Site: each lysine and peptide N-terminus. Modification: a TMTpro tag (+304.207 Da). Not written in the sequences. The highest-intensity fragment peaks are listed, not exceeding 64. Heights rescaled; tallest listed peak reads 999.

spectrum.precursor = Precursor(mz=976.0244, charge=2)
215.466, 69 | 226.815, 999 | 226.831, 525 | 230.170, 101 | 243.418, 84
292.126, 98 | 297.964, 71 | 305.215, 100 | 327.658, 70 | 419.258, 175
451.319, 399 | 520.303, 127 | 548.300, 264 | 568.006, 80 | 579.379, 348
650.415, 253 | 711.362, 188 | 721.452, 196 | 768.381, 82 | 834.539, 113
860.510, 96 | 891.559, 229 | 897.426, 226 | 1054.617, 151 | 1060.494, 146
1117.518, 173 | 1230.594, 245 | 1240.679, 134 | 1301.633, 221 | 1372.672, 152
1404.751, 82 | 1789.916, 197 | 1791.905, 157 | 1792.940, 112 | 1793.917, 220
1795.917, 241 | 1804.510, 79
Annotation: 305.215 -> whole tag; 419.258 -> b1; 451.319 -> y1; 520.303 -> a2; 548.300 -> b2; 579.379 -> y2; 650.415 -> y3; 711.362 -> b3; 721.452 -> y4; 768.381 -> b4; 834.539 -> y5; 891.559 -> y6; 897.426 -> b5; 1054.617 -> y7; 1060.494 -> b6; 1117.518 -> b7; 1230.594 -> b8; 1240.679 -> y9; 1301.633 -> b9; 1372.672 -> b10
Rank 1: NEYGEYGLAAQK, firm
Formula: C75[13C]14H137N17[15N]4O27
Calculated mass: 1950.0344 Da
Intensity explained: 54%
Cleavages seen: 11 of 11
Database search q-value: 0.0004

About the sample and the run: For digestion, trypsin was used. Measurements were performed with Orbitrap Fusion Lumos as the instrument.